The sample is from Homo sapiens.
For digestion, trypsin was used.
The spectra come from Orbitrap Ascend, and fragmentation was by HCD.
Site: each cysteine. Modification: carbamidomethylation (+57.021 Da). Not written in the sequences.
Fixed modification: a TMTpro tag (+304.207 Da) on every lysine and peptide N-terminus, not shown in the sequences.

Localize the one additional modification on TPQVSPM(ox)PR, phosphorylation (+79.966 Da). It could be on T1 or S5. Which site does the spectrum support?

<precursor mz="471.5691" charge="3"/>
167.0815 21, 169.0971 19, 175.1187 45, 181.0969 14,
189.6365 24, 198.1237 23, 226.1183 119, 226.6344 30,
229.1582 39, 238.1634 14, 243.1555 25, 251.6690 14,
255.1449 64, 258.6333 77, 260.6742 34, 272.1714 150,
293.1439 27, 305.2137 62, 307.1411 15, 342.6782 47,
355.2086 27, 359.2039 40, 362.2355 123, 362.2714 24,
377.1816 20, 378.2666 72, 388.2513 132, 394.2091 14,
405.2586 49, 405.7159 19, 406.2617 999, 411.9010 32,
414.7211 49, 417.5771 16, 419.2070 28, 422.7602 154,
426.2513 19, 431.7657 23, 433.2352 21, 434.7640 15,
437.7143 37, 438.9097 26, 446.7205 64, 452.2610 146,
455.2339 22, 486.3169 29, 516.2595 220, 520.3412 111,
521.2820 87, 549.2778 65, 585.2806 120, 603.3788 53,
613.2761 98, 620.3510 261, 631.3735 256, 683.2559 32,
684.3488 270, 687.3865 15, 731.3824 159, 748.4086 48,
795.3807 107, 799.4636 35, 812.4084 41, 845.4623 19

Site assignment: S5 (TPQVS(ph)PM(ox)PR). Compatible with b1+ at 406.2617, b3+ at 631.3735 and y5+ at 683.2559: S5. Not compatible: T1.

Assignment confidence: very strong, 99%
Identified fragments: y1+ 175.1187 | int PQ-CO 198.1237 | int PQ 226.1183 | y4-CH4SO++ 226.6344 | y2-NH3+ 255.1449 | y4++ 258.6333 | y2+ 272.1714 | y5-H3PO4++ 293.1439 | cleaved tag 305.2137 | y6-H3PO4++ 342.6782 | y3-CH4SO+ 355.2086 | a1+ 378.2666 | b1+ 406.2617 | y3+ 419.2070 | precursor-H3PO4+++ 438.9097 | y4-CH4SO+ 452.2610 | y8-H3PO4++ 455.2339 | y4+ 516.2595 | y5-H3PO4+ 585.2806 | a3+ 603.3788 | b3+ 631.3735 | y5+ 683.2559 | y6-H3PO4+ 684.3488 | b5-H3PO4+ 799.4636 | y7-H3PO4+ 812.4084